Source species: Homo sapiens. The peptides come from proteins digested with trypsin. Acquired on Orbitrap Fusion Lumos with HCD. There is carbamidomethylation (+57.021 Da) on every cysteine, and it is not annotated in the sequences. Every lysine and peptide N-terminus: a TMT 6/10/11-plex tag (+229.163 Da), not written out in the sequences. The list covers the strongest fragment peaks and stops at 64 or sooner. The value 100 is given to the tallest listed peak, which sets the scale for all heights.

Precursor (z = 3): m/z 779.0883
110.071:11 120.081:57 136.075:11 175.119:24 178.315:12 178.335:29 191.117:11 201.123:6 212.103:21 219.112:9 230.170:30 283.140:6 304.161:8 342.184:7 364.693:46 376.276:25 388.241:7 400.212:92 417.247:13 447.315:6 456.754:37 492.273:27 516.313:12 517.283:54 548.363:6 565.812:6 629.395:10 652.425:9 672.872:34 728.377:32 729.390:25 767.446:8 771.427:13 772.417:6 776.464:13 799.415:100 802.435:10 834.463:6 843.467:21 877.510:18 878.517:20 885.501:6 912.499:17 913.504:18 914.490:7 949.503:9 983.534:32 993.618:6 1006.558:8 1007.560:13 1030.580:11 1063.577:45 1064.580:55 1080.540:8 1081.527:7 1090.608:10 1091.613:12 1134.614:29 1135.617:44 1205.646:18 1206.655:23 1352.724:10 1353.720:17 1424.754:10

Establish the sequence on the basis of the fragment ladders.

Precursor m/z = 779.0883, charge = 3+, neutral mass = 2334.243 Da.

y ladder from the C-terminus, baseline water + proton = 19.018:
y1 175.119: +156.101 = R
y2 304.161: +129.042 = E
y3 417.247: +113.086 = L/I
y4 516.313: +99.066 = V
y5 629.395: +113.082 = L/I
y6 776.464: +147.069 = F
y7 877.510: +101.046 = T
y8 1006.558: +129.048 = E
y9 1063.577: +57.019 = G
y10 1134.614: +71.037 = A
y11 1205.646: +71.032 = A
y12 1352.724: +147.078 = F
Gap between the last y ion and the whole peptide (MH+): 982.53 = an unresolved gap

b series, read from the N-terminus, starting from a proton (1.007):
b2 388.241: +387.234 = perhaps A + S, or G + T, after taking off the terminal +229.16 (order unknown)
b3 517.283: +129.042 = E
b5 728.377: +211.094 = perhaps N + P (order unknown)
b6 799.415: +71.038 = A
b7 912.499: +113.084 = L/I
b8 983.534: +71.035 = A

So far the sequence reads {387.234}E{211.094}ALAFAAGETFLVLER, with masses in place of the unread parts. L stands for leucine or isoleucine, which have the same mass.

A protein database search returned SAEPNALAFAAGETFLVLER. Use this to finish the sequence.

The gap of 387.234 is (tmt)-SA, calculated 387.232.
The gap of 211.094 is PN, calculated 211.096.
Whole peptide: calculated 2334.242 Da, measured 2334.243.

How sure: almost certain
What each peak is: 175.119 = y1, 304.161 = y2, 417.247 = y3, 516.313 = y4, 629.395 = y5, 776.464 = y6, 877.510 = y7, 1006.558 = y8, 1063.577 = y9, 1134.614 = y10, 1205.646 = y11, 1352.724 = y12, 388.241 = b2, 517.283 = b3, 728.377 = b5, 799.415 = b6, 912.499 = b7, 983.534 = b8, 191.117 = internal AF-CO, 212.103 = internal PN, 219.112 = internal AF, 283.140 = internal PNA, 120.081 = Imm-F, 230.170 = whole tag, 878.517 = y7 isotope, 913.504 = b7 isotope, 1064.580 = y9 isotope, 1206.655 = y11 isotope